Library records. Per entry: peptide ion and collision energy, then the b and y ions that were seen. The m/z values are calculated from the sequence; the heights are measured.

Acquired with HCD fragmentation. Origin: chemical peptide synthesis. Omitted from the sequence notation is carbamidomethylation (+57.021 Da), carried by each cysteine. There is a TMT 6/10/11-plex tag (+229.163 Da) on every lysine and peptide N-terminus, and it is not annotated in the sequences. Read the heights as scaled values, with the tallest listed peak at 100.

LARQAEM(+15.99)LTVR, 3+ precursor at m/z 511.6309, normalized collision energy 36
175.119 [100%] [y1+]
274.187 [22%] [y2+]
285.700 [35%] [b3++]
343.254 [13%] [b1+]
349.729 [8%] [b4++]
375.235 [26%] [y3+]
385.248 [5%] [b5++]
414.291 [17%] [b2+]
449.769 [33%] [b6++]
488.319 [27%] [y4+]
523.287 [18%] [b7++]
570.393 [13%] [b3+]
579.829 [12%] [b8++]
595.819 [4%] [y10++]
630.353 [17%] [b9++]
679.887 [7%] [b10++]
764.397 [5%] [y6+]
835.434 [4%] [y7+]
898.531 [3%] [b6+]
963.493 [2%] [y8+]

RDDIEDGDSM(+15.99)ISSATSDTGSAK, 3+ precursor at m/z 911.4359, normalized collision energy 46
251.153 [10%] [b2++]
308.666 [95%] [b3++]
376.276 [67%] [y1+]
386.271 [17%] [b1+]
429.730 [26%] [b5++]
447.313 [23%] [y2+]
487.243 [72%] [b6++]
501.298 [17%] [b2+]
515.754 [14%] [b7++]
534.345 [24%] [y3+]
573.267 [100%] [b8++]
591.366 [30%] [y4+]
616.325 [57%] [b3+]
616.783 [40%] [b9++]
692.414 [30%] [y5+]
807.441 [12%] [y6+]
858.452 [9%] [b5+]
894.473 [9%] [y7+]
973.479 [40%] [b6+]
1030.500 [9%] [b7+]
1145.527 [30%] [b8+]
1232.559 [11%] [b9+]

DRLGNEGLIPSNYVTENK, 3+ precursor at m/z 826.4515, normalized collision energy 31
251.153 [1%] [b2++]
345.197 [4%] [b1+]
360.708 [2%] [y4++]
376.276 [14%] [y1+]
393.227 [1%] [b5++]
410.242 [1%] [y5++]
457.748 [10%] [b6++]
486.259 [11%] [b7++]
490.319 [32%] [y2+]
491.774 [1%] [y6++]
501.298 [1%] [b2+]
542.801 [65%] [b8++]
599.343 [100%] [b9++]
619.361 [25%] [y3+]
640.838 [31%] [y9++]
647.869 [6%] [b10++]
691.385 [8%] [b11++]
697.380 [4%] [y10++]
720.409 [87%] [y4+]
748.407 [33%] [b12++]
785.447 [1%] [b5+]
819.477 [35%] [y5+]
829.939 [33%] [b13++]
879.473 [21%] [b14++]
914.489 [3%] [b6+]
929.997 [5%] [b15++]
971.511 [4%] [b7+]
982.541 [12%] [y6+]
994.518 [4%] [b16++]
1051.539 [2%] [b17++]
1067.079 [2%] [y17++]
1084.595 [23%] [b8+]
1096.584 [7%] [y7+]
1183.616 [9%] [y8+]
1197.679 [46%] [b9+]
1280.668 [50%] [y9+]
1381.764 [1%] [b11+]
1393.752 [1%] [y10+]
1495.807 [3%] [b12+]
1563.858 [1%] [y12+]
1658.870 [2%] [b13+]

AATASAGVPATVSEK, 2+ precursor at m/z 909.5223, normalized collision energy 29
301.207 [8%] [b1+]
372.244 [11%] [b2+]
376.276 [12%] [y1+]
473.292 [10%] [b3+]
505.318 [3%] [y2+]
544.329 [14%] [b4+]
592.350 [12%] [y3+]
631.361 [11%] [b5+]
691.419 [5%] [y4+]
702.398 [15%] [b6+]
759.420 [19%] [b7+]
792.466 [5%] [y5+]
858.488 [81%] [b8+]
863.504 [1%] [y6+]
960.556 [100%] [y7+]
1026.578 [3%] [b10+]
1059.625 [5%] [y8+]
1116.646 [19%] [y9+]
1127.626 [3%] [b11+]
1187.683 [7%] [y10+]
1226.694 [6%] [b12+]
1274.715 [16%] [y11+]
1313.726 [1%] [b13+]
1345.752 [8%] [y12+]
1442.769 [4%] [b14+]
1446.800 [7%] [y13+]
1517.837 [6%] [y14+]

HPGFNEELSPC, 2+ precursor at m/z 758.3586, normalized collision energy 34
179.048 [23%] [y1+]
276.101 [100%] [y2+]
363.133 [13%] [y3+]
367.229 [27%] [b1+]
391.711 [7%] [b5++]
456.232 [13%] [b6++]
520.754 [32%] [b7++]
577.296 [6%] [b8++]
620.812 [4%] [b9++]
668.372 [4%] [b4+]
782.415 [4%] [b5+]
911.457 [4%] [b6+]
1040.500 [13%] [b7+]
1153.584 [10%] [b8+]
1240.616 [14%] [b9+]

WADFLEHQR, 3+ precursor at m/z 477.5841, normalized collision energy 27
175.119 [12%] [y1+]
220.622 [30%] [y3++]
285.143 [10%] [y4++]
303.178 [21%] [y2+]
341.685 [21%] [y5++]
415.219 [49%] [y6++]
440.236 [60%] [y3+]
487.287 [8%] [b2+]
564.787 [7%] [b7++]
569.279 [88%] [y4+]
602.314 [100%] [b3+]
628.817 [4%] [b8++]
682.363 [21%] [y5+]
749.382 [81%] [b4+]
862.466 [20%] [b5+]
991.509 [14%] [b6+]

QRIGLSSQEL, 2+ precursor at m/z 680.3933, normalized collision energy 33
132.102 [9%] [y1+]
261.145 [3%] [y2+]
358.229 [5%] [b1+]
389.203 [3%] [y3+]
399.263 [5%] [b5++]
442.779 [8%] [b6++]
476.235 [1%] [y4+]
486.295 [11%] [b7++]
514.330 [6%] [b2+]
550.325 [48%] [b8++]
614.846 [100%] [b9++]
627.414 [2%] [b3+]
684.435 [1%] [b4+]
797.519 [3%] [b5+]
884.552 [2%] [b6+]
971.584 [4%] [b7+]
1002.558 [2%] [y9+]
1099.642 [5%] [b8+]
1228.685 [2%] [b9+]

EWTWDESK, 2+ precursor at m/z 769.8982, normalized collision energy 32
359.213 [100%] [b1+]
376.276 [28%] [y1+]
463.308 [50%] [y2+]
545.292 [47%] [b2+]
592.350 [92%] [y3+]
646.340 [49%] [b3+]
707.377 [45%] [y4+]
832.419 [15%] [b4+]
893.457 [52%] [y5+]
947.446 [84%] [b5+]
994.504 [50%] [y6+]
1076.489 [29%] [b6+]
1163.521 [11%] [b7+]
1180.584 [52%] [y7+]

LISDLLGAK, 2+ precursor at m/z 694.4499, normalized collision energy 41
343.254 [100%] [b1+]
376.276 [41%] [y1+]
447.313 [17%] [y2+]
456.338 [29%] [b2+]
504.334 [48%] [y3+]
543.370 [8%] [b3+]
617.418 [20%] [y4+]
658.397 [69%] [b4+]
730.502 [20%] [y5+]
771.481 [21%] [b5+]
845.529 [5%] [y6+]
884.565 [10%] [b6+]
932.561 [13%] [y7+]
941.587 [8%] [b7+]
1012.624 [3%] [b8+]
1045.646 [9%] [y8+]

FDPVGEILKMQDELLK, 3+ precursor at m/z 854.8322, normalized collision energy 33
376.276 [21%] [y1+]
377.239 [11%] [b1+]
489.360 [10%] [y2+]
492.266 [100%] [b2+]
589.318 [2%] [b3+]
602.444 [9%] [y3+]
688.387 [6%] [b4+]
729.442 [17%] [b9++]
731.486 [26%] [y4+]
731.939 [8%] [y8++]
745.408 [3%] [b5+]
788.481 [8%] [y9++]
794.962 [8%] [b10++]
845.023 [10%] [y10++]
846.513 [10%] [y5+]
858.992 [6%] [b11++]
874.451 [9%] [b6+]
909.544 [2%] [y11++]
916.505 [29%] [b12++]
938.055 [11%] [y12++]
974.572 [10%] [y6+]
981.026 [11%] [b13++]
987.535 [7%] [b7+]
1036.115 [89%] [y14++]
1037.568 [9%] [b14++]
1093.629 [12%] [y15++]
1094.110 [17%] [b15++]
1100.619 [5%] [b8+]
1105.612 [15%] [y7+]
1462.870 [3%] [y8+]
1575.954 [2%] [y9+]

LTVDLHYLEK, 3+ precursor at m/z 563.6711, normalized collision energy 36
343.254 [7%] [b1+]
376.276 [24%] [y1+]
444.302 [6%] [b2+]
454.774 [35%] [b6++]
459.766 [16%] [y5++]
505.318 [35%] [y2+]
516.308 [6%] [y6++]
536.305 [9%] [b7++]
543.370 [5%] [b3+]
618.402 [61%] [y3+]
658.397 [100%] [b4+]
673.880 [1%] [y9++]
771.481 [74%] [b5+]
781.466 [64%] [y4+]
908.540 [4%] [b6+]
918.525 [5%] [y5+]